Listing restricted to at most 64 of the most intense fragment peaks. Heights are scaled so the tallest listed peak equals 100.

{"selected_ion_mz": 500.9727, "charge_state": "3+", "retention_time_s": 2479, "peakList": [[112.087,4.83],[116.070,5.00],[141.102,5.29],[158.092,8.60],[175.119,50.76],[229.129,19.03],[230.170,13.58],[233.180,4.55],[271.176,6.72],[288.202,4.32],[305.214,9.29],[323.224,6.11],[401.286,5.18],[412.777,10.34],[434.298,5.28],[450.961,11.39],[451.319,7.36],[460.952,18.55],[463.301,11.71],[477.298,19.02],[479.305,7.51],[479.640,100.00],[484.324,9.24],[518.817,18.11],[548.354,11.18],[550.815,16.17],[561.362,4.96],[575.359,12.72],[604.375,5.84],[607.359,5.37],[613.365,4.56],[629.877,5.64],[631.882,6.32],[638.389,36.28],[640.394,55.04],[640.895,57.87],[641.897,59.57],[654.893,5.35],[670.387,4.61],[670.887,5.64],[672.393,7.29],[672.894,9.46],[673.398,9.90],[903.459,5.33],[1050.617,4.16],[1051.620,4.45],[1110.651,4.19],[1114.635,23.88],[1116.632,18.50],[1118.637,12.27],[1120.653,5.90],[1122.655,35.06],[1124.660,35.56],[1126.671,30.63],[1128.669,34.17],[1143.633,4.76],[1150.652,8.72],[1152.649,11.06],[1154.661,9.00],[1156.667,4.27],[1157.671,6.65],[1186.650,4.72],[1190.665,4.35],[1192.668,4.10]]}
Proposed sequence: [TMTpro]-SK[TMTpro]EM[Oxidation]ILR
Confidence in the match: 0.90
Calculated mass: 1499.8991 Da
Precursor error: -1.9 ppm
Matched intensity: 27%
Bonds covered: 5 of 6
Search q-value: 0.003
Protein: Fibroleukin (FGL2, Q14314)
Position in protein: 295-301
Organism: Homo sapiens
Identified fragments:
112.087 → imm(R-17)
158.092 → y1-17
175.119 → y1
271.176 → y2-17
288.202 → y2
305.214 → intact tag
401.286 → y3
412.777 → b2^2
477.298 → b3^2
479.640 → precursor-64^3
484.324 → y4-64
550.815 → b4^2
607.359 → b5^2
613.365 → y5-64
654.893 → b6-18^2

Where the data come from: The sample was taken from Homo sapiens. The protein sample was treated with trypsin for digestion. The mass spectrometer used was Orbitrap Exploris 480, with HCD as the fragmentation method.